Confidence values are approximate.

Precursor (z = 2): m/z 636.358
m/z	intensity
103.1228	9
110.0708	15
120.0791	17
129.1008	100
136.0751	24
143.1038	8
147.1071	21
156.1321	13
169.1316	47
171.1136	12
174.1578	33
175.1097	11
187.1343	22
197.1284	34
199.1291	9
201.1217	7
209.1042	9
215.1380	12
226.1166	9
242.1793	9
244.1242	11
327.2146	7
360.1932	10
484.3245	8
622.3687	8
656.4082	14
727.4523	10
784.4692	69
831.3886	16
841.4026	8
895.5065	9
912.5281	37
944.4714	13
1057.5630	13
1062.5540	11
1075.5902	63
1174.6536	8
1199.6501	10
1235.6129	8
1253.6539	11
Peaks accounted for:
| m/z | ion |
|---|---|
| 136.0751 | imm Y |
| 169.1316 | a2 |
| 197.1284 | b2 |
| 360.1932 | b3 |
| 484.3245 | y4 |
| 656.4082 | y6 |
| 727.4523 | y7 |
| 784.4692 | y8 |
| 895.5065 | y9-NH3 |
| 912.5281 | y9 |
| 1075.5902 | y10 |
| 1174.6536 | y11 |
Proposed peptide: PVYQGAATPLVR (0.99)
Formula: C58H94N16O16
Explained intensity: 44%
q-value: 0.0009
Residues whose order the peaks leave open: A7-T8, P9-R12

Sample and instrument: Enzyme: trypsin.